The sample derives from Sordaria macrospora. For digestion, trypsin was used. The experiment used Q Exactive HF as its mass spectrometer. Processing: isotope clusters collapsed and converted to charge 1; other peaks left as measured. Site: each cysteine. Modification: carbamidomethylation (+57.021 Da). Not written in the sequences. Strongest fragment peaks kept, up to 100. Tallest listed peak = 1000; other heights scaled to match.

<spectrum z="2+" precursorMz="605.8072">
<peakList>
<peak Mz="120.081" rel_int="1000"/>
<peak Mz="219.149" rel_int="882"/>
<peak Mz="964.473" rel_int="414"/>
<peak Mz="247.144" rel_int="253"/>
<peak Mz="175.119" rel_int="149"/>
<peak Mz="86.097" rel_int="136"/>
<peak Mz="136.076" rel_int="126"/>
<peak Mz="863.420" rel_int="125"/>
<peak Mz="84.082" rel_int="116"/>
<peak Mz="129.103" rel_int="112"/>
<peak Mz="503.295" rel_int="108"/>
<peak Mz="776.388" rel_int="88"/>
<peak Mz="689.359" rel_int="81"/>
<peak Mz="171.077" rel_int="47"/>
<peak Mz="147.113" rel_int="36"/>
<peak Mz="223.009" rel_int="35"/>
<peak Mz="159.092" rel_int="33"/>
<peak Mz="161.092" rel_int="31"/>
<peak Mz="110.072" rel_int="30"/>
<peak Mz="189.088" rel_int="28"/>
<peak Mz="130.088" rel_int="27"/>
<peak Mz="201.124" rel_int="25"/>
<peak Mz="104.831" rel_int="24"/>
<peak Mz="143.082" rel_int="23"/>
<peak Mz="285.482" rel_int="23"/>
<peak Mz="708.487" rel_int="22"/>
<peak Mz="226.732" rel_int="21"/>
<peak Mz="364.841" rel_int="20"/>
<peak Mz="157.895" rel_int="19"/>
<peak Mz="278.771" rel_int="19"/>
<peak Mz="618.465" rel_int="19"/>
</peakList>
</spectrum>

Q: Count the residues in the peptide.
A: It has 11 residues.

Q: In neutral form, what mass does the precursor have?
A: 1209.600 Da, i.e. (m/z − 1.00728) × 2.

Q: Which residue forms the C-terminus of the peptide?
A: Arginine [R].

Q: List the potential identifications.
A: FVTSSADQTVR - 99%

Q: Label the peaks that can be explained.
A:
* 175.12 = y1
* 503.30 = y4
* 689.36 = y6
* 776.39 = y7
* 863.42 = y8
* 964.47 = y9
* 247.14 = b2
* 219.15 = a2
* 161.09 = int(TS-CO)
* 171.08 = int(TS-H2O)
* 189.09 = int(TS)
* 201.12 = int(VT)
* 120.08 = immonium F

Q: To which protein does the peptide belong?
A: Anaphase-promoting complex subunit 4-like WD40 domain-containing protein (SMACR_06119, A0A8S8ZWC2), residues 247 to 257.

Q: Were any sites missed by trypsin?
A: No missed cleavages.

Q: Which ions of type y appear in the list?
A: y1, y4, y6, y7, y8 and y9.

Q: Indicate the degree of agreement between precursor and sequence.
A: Since the calculated m/z is 605.8068, the error works out to +0.7 ppm.